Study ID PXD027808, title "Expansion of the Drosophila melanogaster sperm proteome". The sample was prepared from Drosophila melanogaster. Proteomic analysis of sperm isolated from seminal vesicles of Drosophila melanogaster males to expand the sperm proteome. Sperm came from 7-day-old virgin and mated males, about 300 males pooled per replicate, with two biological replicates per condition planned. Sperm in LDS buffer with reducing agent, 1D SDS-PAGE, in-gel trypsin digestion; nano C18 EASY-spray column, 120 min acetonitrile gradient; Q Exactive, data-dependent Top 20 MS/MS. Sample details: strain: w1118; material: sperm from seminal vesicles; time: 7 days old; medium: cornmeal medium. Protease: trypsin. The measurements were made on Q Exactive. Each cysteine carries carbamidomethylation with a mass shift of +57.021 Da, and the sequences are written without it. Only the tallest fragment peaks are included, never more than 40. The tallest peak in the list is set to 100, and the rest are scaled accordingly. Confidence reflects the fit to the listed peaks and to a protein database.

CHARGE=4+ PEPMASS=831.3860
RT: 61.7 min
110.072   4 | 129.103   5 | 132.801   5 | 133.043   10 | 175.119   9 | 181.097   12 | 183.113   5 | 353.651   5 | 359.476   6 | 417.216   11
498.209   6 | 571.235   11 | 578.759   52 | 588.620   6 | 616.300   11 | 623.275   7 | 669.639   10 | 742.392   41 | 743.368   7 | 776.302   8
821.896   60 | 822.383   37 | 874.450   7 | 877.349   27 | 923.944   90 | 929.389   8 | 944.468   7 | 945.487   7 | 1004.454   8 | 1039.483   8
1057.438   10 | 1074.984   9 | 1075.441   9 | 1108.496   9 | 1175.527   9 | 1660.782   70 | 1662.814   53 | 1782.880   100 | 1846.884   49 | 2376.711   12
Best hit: HVCYTDTPTVAACPGPM[Oxidation]QVIHNDPLDNQR (0.90)
Mods: oxidation on M17
Precursor error: +5.5 ppm
Intensity explained: 58%
Backbone bonds with an ion: 11 of 28
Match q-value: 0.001
Protein's organism: Drosophila melanogaster
Peak assignments:
110.072   4 "imm. H" | 129.103   5 "?" | 132.801   5 "?" | 133.043   10 "imm. C(cam)" | 175.119   9 "y1" | 181.097   12 "?" | 183.113   5 "?" | 353.651   5 "?" | 359.476   6 "?" | 417.216   11 "y3"
498.209   6 "?" | 571.235   11 "?" | 578.759   52 "b10-18^2+" | 588.620   6 "?" | 616.300   11 "y16^3+" | 623.275   7 "b11^2+" | 669.639   10 "y17^3+" | 742.392   41 "y6" | 743.368   7 "?" | 776.302   8 "b6"
821.896   60 "?" | 822.383   37 "?" | 874.450   7 "?" | 877.349   27 "b7" | 923.944   90 "y16^2+" | 929.389   8 "?" | 944.468   7 "?" | 945.487   7 "?" | 1004.454   8 "?" | 1039.483   8 "y18^2+"
1057.438   10 "b9-18" | 1074.984   9 "y19^2+" | 1075.441   9 "b9" | 1108.496   9 "y9" | 1175.527   9 "?" | 1660.782   70 "?" | 1662.814   53 "?" | 1782.880   100 "y16-64" | 1846.884   49 "y16" | 2376.711   12 "?"